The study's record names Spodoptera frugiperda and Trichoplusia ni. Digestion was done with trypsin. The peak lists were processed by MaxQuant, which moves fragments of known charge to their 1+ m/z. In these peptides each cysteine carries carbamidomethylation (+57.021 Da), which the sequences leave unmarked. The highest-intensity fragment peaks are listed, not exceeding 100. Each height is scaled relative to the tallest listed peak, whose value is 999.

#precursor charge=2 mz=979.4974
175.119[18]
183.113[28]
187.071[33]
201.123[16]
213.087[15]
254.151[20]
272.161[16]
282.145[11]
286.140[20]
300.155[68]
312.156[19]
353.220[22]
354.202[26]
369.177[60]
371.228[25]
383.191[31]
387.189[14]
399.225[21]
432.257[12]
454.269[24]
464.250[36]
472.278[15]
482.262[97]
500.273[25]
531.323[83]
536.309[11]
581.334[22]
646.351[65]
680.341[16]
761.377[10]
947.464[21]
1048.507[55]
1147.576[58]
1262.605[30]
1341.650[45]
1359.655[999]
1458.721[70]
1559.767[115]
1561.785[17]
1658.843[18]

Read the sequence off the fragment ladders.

Taking the precursor at m/z 979.4974 with its charge of 2+, we get a neutral mass of 1956.980 Da.

The y series goes from the C-terminus, and its starting value is water plus a proton (19.018):
y1 175.119: +156.101 = R
y? 432.257: +257.138 = possibly E + K, or R + T
y? 531.323: +99.066 = V
y? 646.351: +115.028 = D
y? 761.377: +115.026 = D
y? 947.464: +186.087 = W
y? 1048.507: +101.043 = T
y? 1147.576: +99.069 = V
y? 1262.605: +115.029 = D
y? 1359.655: +97.050 = P
y? 1458.721: +99.066 = V
y? 1559.767: +101.046 = T
y? 1658.843: +99.076 = V
Step from the final y ion to the whole peptide (MH+): 299.14 = possibly L/I + W

Reading the b ions from the N-terminus, with a proton (1.007) as the start:
b? 187.071: +186.064 = possibly W, or A + D, or E + G
b? 300.155: +113.084 = L/I
b? 399.225: +99.070 = V
b? 500.273: +101.048 = T

What the steps support is {186.064}LVTVPDVTWDDV{257.138}R; they leave the rest open. L stands for leucine or isoleucine, which have the same mass.

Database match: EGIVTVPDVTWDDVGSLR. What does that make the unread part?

EG accounts for the 186.064 gap (calc. 186.064).
GSL accounts for the 257.138 gap (calc. 257.138).
Peptide mass: 1956.979 Da (calculated).

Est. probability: 0.99
Assigned peaks:
y1 175.119
y4 432.257
y5 531.323
y6 646.351
y7 761.377
y8 947.464
y9 1048.507
y10 1147.576
y11 1262.605
y12 1359.655
y13 1458.721
y14 1559.767
y15 1658.843
b2 187.071
b3 300.155
b4 399.225
b5 500.273
y12-H2O 1341.650
b3-H2O 282.145
b5-H2O 482.262
b6-H2O 581.334
a3 272.161
a4 371.228
a5 472.278
internal VT-H2O 183.113
internal VT 201.123
internal PD 213.087
internal VPD 312.156